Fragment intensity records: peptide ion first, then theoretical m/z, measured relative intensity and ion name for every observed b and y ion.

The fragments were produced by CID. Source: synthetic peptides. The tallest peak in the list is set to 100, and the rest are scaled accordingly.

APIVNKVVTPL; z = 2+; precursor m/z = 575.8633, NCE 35
• '229.1547': 62 y2
• '282.1812': 4 b3
• '312.1974': 1 b6^2+
• '330.2024': 28 y3
• '381.2496': 6 b4
• '411.2658': 1 b8^2+
• '429.2708': 2 y4
• '461.7896': 2 b9^2+
• '491.8184': 3 y9^2+
• '495.2926': 4 b5
• '510.3160': 7 b10^2+
• '528.3392': 1 y5
• '540.3448': 16 y10^2+
• '623.3875': 4 b6
• '656.4341': 4 y6
• '722.4559': 9 b7
• '770.4771': 18 y7
• '821.5244': 47 b8
• '869.5455': 15 y8
• '922.5720': 100 b9
• '982.6295': 8 y9

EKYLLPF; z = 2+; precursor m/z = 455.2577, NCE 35
• '166.0863': 3 y1
• '263.1390': 100 y2
• '324.1918': 3 b5^2+
• '372.7182': 2 b6^2+
• '376.2231': 21 y3
• '534.2922': 5 b4
• '647.3763': 20 b5
• '652.3705': 2 y5

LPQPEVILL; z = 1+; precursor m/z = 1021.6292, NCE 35
• '339.2027': 2 b3
• '436.2554': 2 b4
• '565.2980': 7 b5
• '664.3665': 61 b6
• '683.4338': 36 y6
• '777.4505': 100 b7
• '811.4924': 5 y7
• '890.5346': 81 b8
• '908.5452': 6 y8

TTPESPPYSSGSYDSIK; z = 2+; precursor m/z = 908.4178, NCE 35
• '516.2300': 2 b5
• '650.8064': 6 y12^2+
• '694.3224': 2 y13^2+
• '807.3701': 100 y15^2+
• '856.4047': 2 y8
• '857.8940': 1 y16^2+
• '943.4367': 2 y9
• '1203.5529': 2 y11
• '1300.6056': 17 y12
• '1387.6376': 3 y13
• '1613.7329': 1 y15

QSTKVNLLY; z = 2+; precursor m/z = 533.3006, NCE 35
• '182.0812': 31 y1
• '216.0979': 2 b2
• '295.1652': 17 y2
• '317.1456': 2 b3
• '386.2216': 11 b7^2+
• '408.2493': 3 y3
• '425.7553': 7 y7^2+
• '442.7636': 100 b8^2+
• '445.2405': 2 b4
• '522.2922': 3 y4
• '544.3090': 2 b5
• '621.3607': 2 y5
• '658.3519': 2 b6
• '749.4556': 2 y6
• '771.4359': 20 b7
• '850.5033': 11 y7
• '884.5200': 27 b8

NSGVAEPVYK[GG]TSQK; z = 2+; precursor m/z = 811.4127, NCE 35
• '259.1037': 5 b3
• '358.1721': 7 b4
• '362.2034': 3 y3
• '429.2092': 5 b5
• '463.2511': 7 y4
• '532.7904': 5 y8^2+
• '558.2518': 12 b6
• '632.8303': 4 y10^2+
• '682.3644': 4 y11^2+
• '705.3890': 8 y5
• '710.8752': 13 y12^2+
• '738.3599': 1 b13^2+
• '754.3730': 14 b8
• '868.4523': 11 y6
• '917.4363': 3 b9
• '967.5207': 2 y7
• '1064.5735': 100 y8
• '1159.5742': 5 b10
• '1193.6161': 24 y9
• '1260.6219': 2 b11
• '1264.6532': 39 y10
• '1347.6539': 2 b12
• '1363.7216': 1 y11
• '1420.7430': 1 y12
• '1475.7125': 2 b13

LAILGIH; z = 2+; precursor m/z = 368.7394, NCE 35
• '156.0768': 2 y1
• '185.1284': 45 b2
• '269.1608': 2 y2
• '276.6788': 17 y5^2+
• '298.2125': 19 b3
• '326.1823': 31 y3
• '411.2966': 15 b4
• '439.2664': 33 y4
• '468.3181': 1 b5
• '552.3504': 100 y5
• '581.4021': 1 b6
• '623.3875': 10 y6

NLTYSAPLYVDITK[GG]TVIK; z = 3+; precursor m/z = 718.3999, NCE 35
• '228.1343': 3 b2
• '329.1819': 2 b3
• '458.7949': 1 y7^2+
• '460.3130': 2 y4
• '516.3084': 1 y8^2+
• '565.8426': 1 y9^2+
• '579.2773': 2 b5
• '647.3743': 2 y10^2+
• '650.3144': 1 b6
• '702.4509': 3 y5
• '703.9163': 3 y11^2+
• '752.4427': 6 y12^2+
• '787.9612': 5 y13^2+
• '803.4985': 4 y6
• '831.4772': 11 y14^2+
• '897.9673': 1 b15^2+
• '913.0089': 24 y15^2+
• '916.5826': 1 y7
• '963.5328': 100 y16^2+
• '1020.0748': 2 y17^2+
• '1031.6095': 2 y8

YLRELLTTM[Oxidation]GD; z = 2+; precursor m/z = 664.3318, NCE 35
• '277.1547': 1 b2
• '338.1017': 19 y3
• '433.2558': 6 b3
• '439.1493': 29 y4
• '445.2607': 1 b7^2+
• '495.7846': 2 b8^2+
• '540.1970': 66 y5
• '562.2984': 8 b4
• '569.3022': 24 b9^2+
• '582.8001': 2 y10^2+
• '597.8130': 22 b10^2+
• '653.2811': 18 y6
• '675.3824': 31 b5
• '766.3651': 3 y7
• '788.4665': 100 b6
• '889.5142': 51 b7
• '895.4077': 5 y8
• '990.5618': 24 b8
• '1051.5088': 8 y9
• '1137.5973': 3 b9

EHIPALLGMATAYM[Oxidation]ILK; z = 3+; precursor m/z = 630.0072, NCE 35
• '260.1969': 3 y2
• '267.1088': 2 b2
• '373.2809': 4 y3
• '380.1928': 4 b3
• '387.7291': 1 b7^2+
• '416.2398': 3 b8^2+
• '428.2359': 3 y7^2+
• '463.7544': 3 y8^2+
• '481.7600': 15 b9^2+
• '517.2786': 28 b10^2+
• '520.3163': 8 y4
• '529.2747': 4 y9^2+
• '557.7854': 4 y10^2+
• '567.8024': 20 b11^2+
• '603.3210': 12 b12^2+
• '614.3275': 1 y11^2+
• '661.3668': 4 b6
• '683.3796': 31 y5
• '684.8527': 11 b13^2+
• '754.4167': 15 y6
• '758.3704': 4 b14^2+
• '774.4509': 6 b7
• '814.9124': 24 b15^2+
• '831.4723': 8 b8
• '855.4645': 22 y7
• '871.4544': 100 b16^2+
• '926.5016': 6 y8
• '962.5128': 3 b9
• '1033.5499': 2 b10
• '1057.5420': 2 y9
• '1114.5635': 2 y10